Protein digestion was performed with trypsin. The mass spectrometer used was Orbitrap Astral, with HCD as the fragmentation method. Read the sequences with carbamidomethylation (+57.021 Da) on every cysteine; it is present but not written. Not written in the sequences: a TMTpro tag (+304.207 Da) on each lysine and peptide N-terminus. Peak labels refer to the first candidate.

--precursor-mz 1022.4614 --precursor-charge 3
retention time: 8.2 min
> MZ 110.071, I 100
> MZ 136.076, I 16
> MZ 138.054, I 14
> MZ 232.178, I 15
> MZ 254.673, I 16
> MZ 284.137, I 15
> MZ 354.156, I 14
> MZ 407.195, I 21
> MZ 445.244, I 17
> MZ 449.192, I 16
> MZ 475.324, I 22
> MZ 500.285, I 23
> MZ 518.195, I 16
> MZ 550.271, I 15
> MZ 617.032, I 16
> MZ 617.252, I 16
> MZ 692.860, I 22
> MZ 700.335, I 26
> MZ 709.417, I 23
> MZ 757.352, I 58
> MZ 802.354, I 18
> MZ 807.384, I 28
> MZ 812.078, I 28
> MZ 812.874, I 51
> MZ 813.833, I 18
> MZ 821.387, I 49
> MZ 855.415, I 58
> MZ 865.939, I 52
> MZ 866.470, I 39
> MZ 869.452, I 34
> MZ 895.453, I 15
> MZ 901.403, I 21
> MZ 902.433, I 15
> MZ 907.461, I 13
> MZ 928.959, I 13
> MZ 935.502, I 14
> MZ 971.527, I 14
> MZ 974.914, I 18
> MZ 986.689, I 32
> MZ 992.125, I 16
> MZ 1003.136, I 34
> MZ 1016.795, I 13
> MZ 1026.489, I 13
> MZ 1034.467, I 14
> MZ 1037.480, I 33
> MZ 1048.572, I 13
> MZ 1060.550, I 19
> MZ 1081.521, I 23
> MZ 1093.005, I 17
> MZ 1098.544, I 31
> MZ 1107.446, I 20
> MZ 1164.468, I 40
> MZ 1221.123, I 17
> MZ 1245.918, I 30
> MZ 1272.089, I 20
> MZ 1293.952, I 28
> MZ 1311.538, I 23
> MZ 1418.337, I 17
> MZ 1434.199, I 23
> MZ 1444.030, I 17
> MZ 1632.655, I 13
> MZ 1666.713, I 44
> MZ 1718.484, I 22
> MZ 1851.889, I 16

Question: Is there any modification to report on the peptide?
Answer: No reportable modification.

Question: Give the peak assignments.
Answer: 449.192 y3 +CNR; 1107.446 y8; 1164.468 y9 +G; 1311.538 y10 +F; 1666.713 y13 +NQL; 475.324 b2 +GL; 709.417 b4 +AY; 869.452 b5 +C; 700.335 b9^2+; 757.352 b10^2+ +N; 821.387 b11^2+ +Q; 1037.480 b15^2+; 974.914 y15-H2O^2+; 1081.521 b7-H2O; 812.874 b11-NH3^2+; 1016.795 p-NH3^3+; 110.071 imm H; 136.076 imm Y

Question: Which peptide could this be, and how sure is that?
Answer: GLAYCETHYNQLFGDVCFHCNR
Conf.: 99%
Also possible: none

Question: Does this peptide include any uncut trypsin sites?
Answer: Zero missed sites.